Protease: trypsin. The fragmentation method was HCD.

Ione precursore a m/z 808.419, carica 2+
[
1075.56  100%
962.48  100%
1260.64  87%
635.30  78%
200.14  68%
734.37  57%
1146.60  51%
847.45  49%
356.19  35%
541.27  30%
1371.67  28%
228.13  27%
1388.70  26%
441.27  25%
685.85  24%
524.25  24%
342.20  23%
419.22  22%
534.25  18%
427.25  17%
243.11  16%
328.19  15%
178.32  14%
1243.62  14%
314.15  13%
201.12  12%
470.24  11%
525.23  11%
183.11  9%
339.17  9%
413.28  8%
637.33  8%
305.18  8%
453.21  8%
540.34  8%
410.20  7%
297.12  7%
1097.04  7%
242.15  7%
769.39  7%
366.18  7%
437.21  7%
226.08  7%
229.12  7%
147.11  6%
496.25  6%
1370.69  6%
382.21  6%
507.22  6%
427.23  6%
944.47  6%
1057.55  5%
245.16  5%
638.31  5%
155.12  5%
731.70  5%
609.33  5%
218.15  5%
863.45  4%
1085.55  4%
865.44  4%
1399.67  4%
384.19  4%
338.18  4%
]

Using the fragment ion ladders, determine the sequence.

The precursor m/z of 808.419 at charge 2+ translates to a neutral mass of 1614.823 Da.

y ions read from the C-terminal end; the starting point is water plus a proton (19.018):
y1 147.11: +128.09 = K
y2 218.15: +71.04 = A
y3 305.18: +87.03 = S
y4 419.22: +114.04 = N
y5 534.25: +115.03 = D
y6 635.30: +101.05 = T
y7 734.37: +99.07 = V
y8 847.45: +113.08 = L/I
y9 962.48: +115.03 = D
y10 1075.56: +113.08 = L/I
y11 1146.60: +71.04 = A
y12 1260.64: +114.04 = N
y13 1388.70: +128.06 = Q
Intact peptide (MH+) less the final y ion: 227.13 = possibly A + R, or L/I + N, or Q + V (order not shown)

Stepping through the b ions from the N-terminus, beginning from a proton (1.007):
b2 228.13: +227.12 = possibly A + R, or L/I + N, or Q + V (order not shown)
b3 356.19: +128.06 = Q
b4 470.24: +114.05 = N
b5 541.27: +71.03 = A
b7 769.39: +228.12 = possibly D + L/I, or E + V (order not shown)

Partial sequence: [227.12 Da]QNALDLVTDNSAK. Leu and Ile weigh the same, so both are written L.

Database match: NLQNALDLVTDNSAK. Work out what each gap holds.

NL accounts for the 227.12 gap (calc. 227.127).
Total: 1614.821 Da calculated, 1614.823 Da from the precursor.

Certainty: 99%
Peaks accounted for:
| m/z | ion |
|---|---|
| 147.11 | y1 |
| 218.15 | y2 |
| 305.18 | y3 |
| 419.22 | y4 |
| 534.25 | y5 |
| 635.30 | y6 |
| 734.37 | y7 |
| 847.45 | y8 |
| 962.48 | y9 |
| 1075.56 | y10 |
| 1146.60 | y11 |
| 1260.64 | y12 |
| 1388.70 | y13 |
| 228.13 | b2 |
| 356.19 | b3 |
| 470.24 | b4 |
| 541.27 | b5 |
| 769.39 | b7 |
| 201.12 | y2-NH3 |
| 944.47 | y9-H2O |
| 1057.55 | y10-H2O |
| 1243.62 | y12-NH3 |
| 1370.69 | y13-H2O |
| 1371.67 | y13-NH3 |
| 685.85 | y13-H2O²⁺ |
| 338.18 | b3-H2O |
| 339.17 | b3-NH3 |
| 453.21 | b4-NH3 |
| 524.25 | b5-NH3 |
| 637.33 | b6-NH3 |
| 865.44 | b8-NH3 |
| 200.14 | a2 |
| 229.12 | internal LD |
| 242.15 | internal LQ |
| 243.11 | internal QN |
| 314.15 | internal QNA |
| 328.19 | internal DLV |
| 342.20 | internal LDL |
| 427.23 | internal LQNA |
| 441.27 | internal LDLV |